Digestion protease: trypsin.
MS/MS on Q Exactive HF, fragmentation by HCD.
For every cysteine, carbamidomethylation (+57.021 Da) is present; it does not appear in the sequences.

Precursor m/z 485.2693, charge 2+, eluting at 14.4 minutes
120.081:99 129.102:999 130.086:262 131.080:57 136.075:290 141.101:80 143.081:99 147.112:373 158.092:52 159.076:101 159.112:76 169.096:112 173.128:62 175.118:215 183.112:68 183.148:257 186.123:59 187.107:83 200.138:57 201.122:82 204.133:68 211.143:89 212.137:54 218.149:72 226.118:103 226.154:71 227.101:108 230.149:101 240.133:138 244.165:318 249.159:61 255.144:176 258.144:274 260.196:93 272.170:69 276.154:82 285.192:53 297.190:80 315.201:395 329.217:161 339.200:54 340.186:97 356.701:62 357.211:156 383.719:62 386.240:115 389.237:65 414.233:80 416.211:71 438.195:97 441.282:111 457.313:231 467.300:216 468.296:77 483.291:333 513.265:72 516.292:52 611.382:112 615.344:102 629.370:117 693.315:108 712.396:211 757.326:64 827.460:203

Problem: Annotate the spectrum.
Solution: y1 +K = 147.112, y2 +A = 218.149, y3 +P = 315.201, y4 +A = 386.240, y5 +P = 483.291, y6 +K = 611.382, y8 +SE = 827.460, y8^2 = 414.233, b1 +[Carbamyl]-V = 143.081, y1-18 = 129.102, y1-17 = 130.086, y2-18 = 200.138, y2-17 = 201.122, y3-18 = 297.190, int APA = 240.133

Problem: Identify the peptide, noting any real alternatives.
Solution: [Carbamyl]-VSEKPAPAK [0.90]

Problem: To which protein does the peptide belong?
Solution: DNA topoisomerase 2-alpha (Top2a, Q01320), residues 1447 to 1455.

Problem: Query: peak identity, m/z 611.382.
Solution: The signal at m/z 611.382 is annotated y6: the last 6 residues (KPAPAK), charge 1+.